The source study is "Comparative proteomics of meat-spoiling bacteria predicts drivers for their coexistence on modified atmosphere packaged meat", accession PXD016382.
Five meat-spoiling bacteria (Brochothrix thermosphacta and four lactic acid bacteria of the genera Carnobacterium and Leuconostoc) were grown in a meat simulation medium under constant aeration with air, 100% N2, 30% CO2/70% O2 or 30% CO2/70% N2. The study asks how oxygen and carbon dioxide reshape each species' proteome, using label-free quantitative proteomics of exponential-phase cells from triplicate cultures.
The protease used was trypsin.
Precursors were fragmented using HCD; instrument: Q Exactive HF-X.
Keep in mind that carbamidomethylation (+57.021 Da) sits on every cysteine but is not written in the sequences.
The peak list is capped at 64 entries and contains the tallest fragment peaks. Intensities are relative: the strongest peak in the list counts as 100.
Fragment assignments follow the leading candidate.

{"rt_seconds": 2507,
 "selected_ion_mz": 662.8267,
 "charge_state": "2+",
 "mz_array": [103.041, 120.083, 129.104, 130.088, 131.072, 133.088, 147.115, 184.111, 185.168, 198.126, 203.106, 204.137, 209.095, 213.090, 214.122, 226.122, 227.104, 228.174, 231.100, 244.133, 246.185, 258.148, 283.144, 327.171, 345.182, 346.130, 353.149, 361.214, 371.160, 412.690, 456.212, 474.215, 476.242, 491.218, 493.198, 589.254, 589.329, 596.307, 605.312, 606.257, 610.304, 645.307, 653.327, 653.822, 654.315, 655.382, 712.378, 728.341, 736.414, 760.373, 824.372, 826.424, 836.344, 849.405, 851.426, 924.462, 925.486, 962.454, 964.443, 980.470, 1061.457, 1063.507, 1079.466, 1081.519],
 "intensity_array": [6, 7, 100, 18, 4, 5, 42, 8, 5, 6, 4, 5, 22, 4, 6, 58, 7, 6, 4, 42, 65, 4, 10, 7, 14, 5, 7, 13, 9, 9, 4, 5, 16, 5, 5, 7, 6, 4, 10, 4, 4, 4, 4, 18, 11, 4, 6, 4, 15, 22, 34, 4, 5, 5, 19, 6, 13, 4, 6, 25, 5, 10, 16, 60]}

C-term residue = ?
Lysine, symbol K.

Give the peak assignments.
147.12 is y1; 246.19 is y2; 361.21 is y3; 476.24 is y4; 589.33 is y5; 851.43 is y7; 980.47 is y8; 1081.52 is y9; 605.31 is y10++; 244.13 is b2; 345.18 is b3; 589.25 is b5; 849.41 is b7; 964.44 is b8; 1079.47 is b9; 129.10 is y1-H2O; 130.09 is y1-NH3; 228.17 is y2-H2O; 962.45 is y8-H2O; 1063.51 is y9-H2O; 596.31 is y10-H2O++; 226.12 is b2-H2O; 227.10 is b2-NH3; 327.17 is b3-H2O; 456.21 is b4-H2O; 1061.46 is b9-H2O; 653.82 is parent-H2O++; 654.32 is parent-NH3++; 203.11 is int(TE-CO); 213.09 is int(TE-H2O); 231.10 is int(TE); 346.13 is int(TED); 491.22 is int(DFID); 493.20 is int(TEDF); 120.08 is imm. F

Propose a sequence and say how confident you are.
- DKTEDFIDDVK (99%)

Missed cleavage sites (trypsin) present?
The peptide has 1, after K2.

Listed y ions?
y1, y2, y3, y4, y5, y7, y8, y9 and y10.

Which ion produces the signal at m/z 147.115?
m/z 147.115 is assigned as y1, that is, the last residue (K), charge 1+.

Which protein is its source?
CsbD family protein (CKN69_06385, A0A2R8A3H7, Carnobacterium divergens), residues 50 to 60.